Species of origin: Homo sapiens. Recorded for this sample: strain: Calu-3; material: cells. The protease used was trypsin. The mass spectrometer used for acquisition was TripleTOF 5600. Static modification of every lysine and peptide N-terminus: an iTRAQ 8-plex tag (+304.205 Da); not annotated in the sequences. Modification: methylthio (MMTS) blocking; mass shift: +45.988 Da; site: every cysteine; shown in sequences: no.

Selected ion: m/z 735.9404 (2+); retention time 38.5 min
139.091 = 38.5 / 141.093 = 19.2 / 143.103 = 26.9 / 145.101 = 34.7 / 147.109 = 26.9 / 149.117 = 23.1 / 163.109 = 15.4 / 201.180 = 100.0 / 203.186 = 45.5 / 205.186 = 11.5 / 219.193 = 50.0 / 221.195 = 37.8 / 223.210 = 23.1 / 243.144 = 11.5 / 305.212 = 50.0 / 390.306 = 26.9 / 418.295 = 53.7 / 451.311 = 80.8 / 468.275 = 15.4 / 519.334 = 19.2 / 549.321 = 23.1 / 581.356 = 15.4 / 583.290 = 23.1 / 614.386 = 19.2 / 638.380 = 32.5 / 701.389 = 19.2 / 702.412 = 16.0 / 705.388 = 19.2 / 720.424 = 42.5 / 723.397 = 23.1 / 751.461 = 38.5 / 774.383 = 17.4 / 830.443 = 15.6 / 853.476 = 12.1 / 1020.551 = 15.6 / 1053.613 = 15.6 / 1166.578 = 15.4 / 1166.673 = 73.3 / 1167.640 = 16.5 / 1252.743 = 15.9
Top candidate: YLGIPGDK (confidence 95%)
Mods: only the fixed ones
Molecular formula: C54[13C]14H111N15[15N]2O18
Calculated monoisotopic mass: 1469.8703 Da
Precursor mass error: -2.8 ppm
Explained intensity: 28%
Cleavages seen: 5 of 7
Taxon: Homo sapiens
Measured neutral mass: 1469.866 Da
Assignments:
- y1, 451.311
- y4, 720.424
- b1, 468.275
- b2, 581.356
- b3, 638.380
- b4, 751.461
- b7, 1020.551
- y2-NH3, 549.321
- y4-H2O, 702.412
- cleaved tag, 305.212